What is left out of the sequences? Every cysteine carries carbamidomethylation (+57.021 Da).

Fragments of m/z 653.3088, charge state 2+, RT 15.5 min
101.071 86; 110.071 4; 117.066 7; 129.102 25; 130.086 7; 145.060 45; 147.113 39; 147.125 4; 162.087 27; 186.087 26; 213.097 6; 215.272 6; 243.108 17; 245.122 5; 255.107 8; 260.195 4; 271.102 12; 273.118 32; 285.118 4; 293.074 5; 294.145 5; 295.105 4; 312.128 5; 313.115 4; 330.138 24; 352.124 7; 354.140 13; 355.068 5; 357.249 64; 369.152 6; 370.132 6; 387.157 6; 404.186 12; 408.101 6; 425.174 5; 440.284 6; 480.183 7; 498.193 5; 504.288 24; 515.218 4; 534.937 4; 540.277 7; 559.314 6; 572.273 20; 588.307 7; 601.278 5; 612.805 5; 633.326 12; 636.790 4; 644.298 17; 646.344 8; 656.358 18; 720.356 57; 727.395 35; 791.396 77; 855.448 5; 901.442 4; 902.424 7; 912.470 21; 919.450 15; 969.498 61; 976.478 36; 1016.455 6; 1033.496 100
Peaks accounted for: 101.071 [imm. Q], 117.066 [a(2)], 129.102 [y(1)-H2O], 130.086 [y(1)-NH3], 145.060 [b(2)], 147.113 [y(1)], 186.087 [internal GQ], 243.108 [internal GQG], 245.122 [a(3)], 255.107 [b(3)-H2O], 260.195 [y(2)], 273.118 [b(3)], 312.128 [b(4)-H2O], 313.115 [b(4)-NH3], 330.138 [b(4)], 357.249 [y(3)], 369.152 [b(5)-H2O], 370.132 [b(5)-NH3], 387.157 [b(5)], 440.284 [y(4)-CH4SO], 498.193 [b(6)-NH3], 504.288 [y(4)], 515.218 [b(6)], 572.273 [y(11)-H2O++], 601.278 [y(12)-NH3++], 633.326 [y(5)], 644.298 [precursor-H2O++], 656.358 [y(6)-CH4SO], 720.356 [y(6)], 727.395 [y(7)-CH4SO], 791.396 [y(7)], 855.448 [y(8)-CH4SO], 901.442 [y(8)-H2O], 902.424 [y(8)-NH3], 912.470 [y(9)-CH4SO], 919.450 [y(8)], 969.498 [y(10)-CH4SO], 976.478 [y(9)], 1016.455 [y(10)-NH3], 1033.496 [y(10)]
Suggested sequence: SGQGGQASEM(ox)PLK - 99%
Modifications: oxidation on M10
Molecular formula: C52H88N16O21S
Precursor mass error: -0.0 ppm
Explained intensity: 85%
From protein: Uncharacterized protein (A0A7M7TDL7)
Neutral mass: 1304.603 Da
Order taken from the database: S1-G2

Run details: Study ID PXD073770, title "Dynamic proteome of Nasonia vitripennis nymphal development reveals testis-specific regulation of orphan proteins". Source species: Nasonia vitripennis. Enzyme: trypsin. Instrument used: Q Exactive HF.